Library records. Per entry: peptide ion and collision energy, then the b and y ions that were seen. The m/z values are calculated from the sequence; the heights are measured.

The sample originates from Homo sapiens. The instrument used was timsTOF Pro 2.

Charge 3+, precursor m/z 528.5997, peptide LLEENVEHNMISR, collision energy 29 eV
227.175	78 b2
262.151	129 y2
375.235	178 y3
379.192	194 y6(2+)
443.714	162 y7(2+)
493.248	271 y8(2+)
506.276	117 y4
539.762	168 b9(2+)
550.269	67 y9(2+)
614.791	221 y10(2+)
620.318	202 y5
661.824	137 b11(2+)
679.312	999 y11(2+)
735.854	250 y12(2+)
757.377	142 y6
827.415	154 b7
886.420	155 y7
985.488	122 y8
1099.531	67 y9
1228.574	95 y10

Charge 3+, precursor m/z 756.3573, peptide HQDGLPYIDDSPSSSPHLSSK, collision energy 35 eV
266.125	638 b2
324.659	253 b6(2+)
434.261	710 y4
438.173	413 b4
462.732	999 b8(2+)
513.764	582 y10(2+)
551.257	433 b5
557.280	554 y11(2+)
668.373	759 y6
672.307	782 y13(2+)
728.849	790 y14(2+)
756.834	44 b14(2+)
811.373	927 b7
842.437	561 y8
858.907	630 y16(2+)
915.449	441 y17(2+)
924.457	433 b8
929.469	501 y9
973.948	441 b18(2+)
1001.474	558 y19(2+)
1026.521	417 y10
1039.484	574 b9
1113.553	104 y11
1154.511	606 b10
1241.543	305 b11

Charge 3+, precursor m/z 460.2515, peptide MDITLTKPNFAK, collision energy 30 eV
247.075	352 b2
479.261	469 y4
510.298	604 y9(2+)
566.840	341 y10(2+)
576.314	718 y5
704.409	373 y6
805.457	999 y7
918.541	295 y8
1019.588	466 y9

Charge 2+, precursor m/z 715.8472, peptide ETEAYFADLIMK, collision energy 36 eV
231.098	717 b2
278.153	391 y2
360.140	532 b3
391.237	999 y3
431.177	536 b4
504.321	558 y4
594.241	474 b5
619.348	713 y5
690.385	890 y6
741.309	481 b6
837.454	739 y7
1000.517	315 y8
1071.554	561 y9
1200.597	438 y10
1301.645	290 y11

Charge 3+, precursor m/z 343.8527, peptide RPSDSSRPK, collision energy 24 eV
341.193	348 b3
456.220	446 b4
487.299	999 y4
574.331	959 y5
776.390	468 y7

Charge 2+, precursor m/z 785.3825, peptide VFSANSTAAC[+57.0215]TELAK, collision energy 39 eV
247.144	580 b2
334.176	290 b3
405.213	636 b4
460.277	675 y4
519.256	575 b5
561.324	932 y5
606.288	904 b6
721.355	642 y6
792.392	737 y7
849.410	664 b9
863.429	887 y8
964.477	982 y9
1051.509	514 y10
1165.552	999 y11
1236.589	385 y12
1239.531	670 b12
1323.621	123 y13

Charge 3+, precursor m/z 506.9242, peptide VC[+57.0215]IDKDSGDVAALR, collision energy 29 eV
260.106	274 b2
288.203	92 y2
359.240	586 y3
430.277	999 y4
495.713	120 b9(2+)
516.278	248 y10(2+)
529.346	334 y5
573.791	344 y11(2+)
580.766	263 b11(2+)
616.285	51 b12(2+)
630.333	310 y12(2+)
644.373	255 y6
701.394	133 y7
710.348	278 y13(2+)
731.339	325 b6
788.426	248 y8
818.371	285 b7
903.453	526 y9
990.420	163 b9
1031.548	111 y10
1146.575	199 y11

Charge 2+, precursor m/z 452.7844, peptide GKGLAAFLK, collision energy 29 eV
260.197	395 y2
356.229	561 b4
407.265	561 y3
478.302	378 y4
498.303	294 b6
549.340	810 y5
645.372	214 b7
662.424	430 y6
719.445	999 y7
758.456	382 b8